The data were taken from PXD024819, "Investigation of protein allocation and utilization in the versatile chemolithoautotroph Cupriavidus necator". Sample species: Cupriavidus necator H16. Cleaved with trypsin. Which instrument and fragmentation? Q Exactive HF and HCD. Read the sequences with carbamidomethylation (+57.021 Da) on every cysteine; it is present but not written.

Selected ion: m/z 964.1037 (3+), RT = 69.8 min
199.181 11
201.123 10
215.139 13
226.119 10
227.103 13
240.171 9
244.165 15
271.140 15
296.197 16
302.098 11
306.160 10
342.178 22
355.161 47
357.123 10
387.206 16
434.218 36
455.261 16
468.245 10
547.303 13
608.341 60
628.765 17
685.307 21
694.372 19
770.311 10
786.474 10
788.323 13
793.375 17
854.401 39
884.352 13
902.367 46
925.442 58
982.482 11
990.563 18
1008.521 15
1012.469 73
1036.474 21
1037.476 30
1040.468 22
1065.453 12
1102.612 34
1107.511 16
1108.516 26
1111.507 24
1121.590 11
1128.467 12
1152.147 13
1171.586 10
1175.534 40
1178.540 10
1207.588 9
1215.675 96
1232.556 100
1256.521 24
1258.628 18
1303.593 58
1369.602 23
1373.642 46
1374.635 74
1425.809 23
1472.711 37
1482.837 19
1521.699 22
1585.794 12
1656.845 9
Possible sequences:
  EMGGAGN[Deamidated]GLNPEQLFAAGYSACFLGAMR | 90%
Modified residues: deamidation on N7
Formula: C124H188N34O40S3
Calculated mass: 2889.2884 Da
Mass error: +0.3 ppm
Intensity explained: 48%
Cleavages seen: 16 of 27
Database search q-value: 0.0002
Precursor neutral mass: 2889.289 Da
Identified fragments: 227.103 (internal PE), 306.160 (y2), 355.161 (internal PEQ), 357.123 (b4-H2O), 434.218 (y4), 468.245 (internal PEQL), 547.303 (y5), 694.372 (y6), 770.311 (b9-H2O), 788.323 (b9), 854.401 (y7), 884.352 (b10-H2O), 902.367 (b10), 925.442 (y8), 1012.469 (y9), 1128.467 (b12), 1175.534 (y10), 1232.556 (y11), 1256.521 (b13), 1303.593 (y12), 1369.602 (b14), 1374.635 (y13), 1521.699 (y14)